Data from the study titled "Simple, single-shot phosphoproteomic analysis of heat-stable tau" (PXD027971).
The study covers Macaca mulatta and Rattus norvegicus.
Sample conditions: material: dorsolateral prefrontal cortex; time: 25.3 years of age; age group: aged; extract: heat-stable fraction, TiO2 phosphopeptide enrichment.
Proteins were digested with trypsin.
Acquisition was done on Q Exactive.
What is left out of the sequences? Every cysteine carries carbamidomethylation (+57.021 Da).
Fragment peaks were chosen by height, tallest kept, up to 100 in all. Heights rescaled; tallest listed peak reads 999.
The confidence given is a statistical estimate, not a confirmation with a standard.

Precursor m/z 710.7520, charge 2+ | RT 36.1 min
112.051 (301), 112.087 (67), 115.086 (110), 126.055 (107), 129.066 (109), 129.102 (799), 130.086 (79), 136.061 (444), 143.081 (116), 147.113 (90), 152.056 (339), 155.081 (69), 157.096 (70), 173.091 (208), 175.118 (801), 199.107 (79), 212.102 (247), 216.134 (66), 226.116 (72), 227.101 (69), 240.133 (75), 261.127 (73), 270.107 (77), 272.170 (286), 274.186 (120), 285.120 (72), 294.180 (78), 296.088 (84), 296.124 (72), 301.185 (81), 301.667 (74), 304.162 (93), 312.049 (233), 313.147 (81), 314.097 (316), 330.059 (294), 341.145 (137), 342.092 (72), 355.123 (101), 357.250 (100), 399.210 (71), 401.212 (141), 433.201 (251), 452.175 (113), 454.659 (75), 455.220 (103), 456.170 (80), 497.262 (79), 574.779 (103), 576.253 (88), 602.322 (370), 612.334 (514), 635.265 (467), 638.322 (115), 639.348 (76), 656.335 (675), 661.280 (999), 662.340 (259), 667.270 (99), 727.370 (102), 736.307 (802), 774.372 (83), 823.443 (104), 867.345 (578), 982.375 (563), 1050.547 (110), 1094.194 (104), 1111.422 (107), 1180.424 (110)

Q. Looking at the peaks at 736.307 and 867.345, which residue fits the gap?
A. Gap: 131.038 | Match: methionine (M) | Residue mass: 131.040

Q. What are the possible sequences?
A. AAS(ph)EDMTSDEER (99%)

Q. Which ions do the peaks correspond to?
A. 736.31 is y6, 175.12 is y1, 867.35 is y7, 982.38 is y8, 635.27 is y5, 433.20 is y3, 212.10 is b3-H3PO4, 341.15 is b4-H3PO4, 143.08 is b2, 1180.42 is y10-H3PO4, 115.09 is a2, 1111.42 is y9, 304.16 is y2, 456.17 is b5-H3PO4, 112.09 is R-NH3 immonium

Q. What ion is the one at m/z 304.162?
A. The ion y2 accounts for m/z 304.162: the last 2 residues (ER), charge 1+.

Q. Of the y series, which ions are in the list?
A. y1, y2, y3, y5, y6, y7, y8 and y9.

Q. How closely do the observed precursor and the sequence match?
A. With a calculated m/z of 710.7503, the error comes to +2.3 ppm.

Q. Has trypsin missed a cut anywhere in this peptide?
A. There are none.